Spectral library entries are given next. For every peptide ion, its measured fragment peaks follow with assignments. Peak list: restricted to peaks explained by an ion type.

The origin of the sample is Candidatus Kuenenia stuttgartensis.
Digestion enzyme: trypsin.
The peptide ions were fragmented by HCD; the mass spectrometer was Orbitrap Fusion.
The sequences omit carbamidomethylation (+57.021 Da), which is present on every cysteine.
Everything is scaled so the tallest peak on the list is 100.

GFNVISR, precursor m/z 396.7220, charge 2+
<peaks>
120.082: 72 (imm F)
158.093: 6 (y1-NH3)
173.130: 2 (int(IS-CO))
175.120: 29 (y1)
177.103: 100 (a2)
185.166: 5 (int(VI-CO))
186.125: 20 (int(NV-CO))
201.125: 3 (int(IS))
205.098: 17 (b2)
213.161: 1 (int(VI))
214.120: 15 (int(NV))
244.142: 1 (y2-H2O)
245.126: 16 (y2-NH3)
262.120: 4 (int(FN))
262.152: 27 (y2)
319.142: 8 (b3)
327.204: 4 (int(NVI))
357.227: 5 (y3-H2O)
358.210: 8 (y3-NH3)
375.237: 53 (y3)
474.306: 31 (y4)
570.339: 3 (y5-H2O)
571.323: 27 (y5-NH3)
588.350: 77 (y5)
</peaks>
How sure: confident

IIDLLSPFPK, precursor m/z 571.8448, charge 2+
<peaks>
120.082: 10 (imm F)
129.103: 10 (y1-H2O)
199.182: 76 (a2)
201.124: 7 (int(LS))
227.177: 20 (b2)
229.118: 7 (int(ID))
244.167: 33 (y2)
342.204: 34 (b3)
488.289: 31 (y4)
575.322: 29 (y5)
688.406: 19 (y6)
801.491: 17 (y7)
916.518: 100 (y8)
1029.602: 14 (y9)
</peaks>
How sure: confident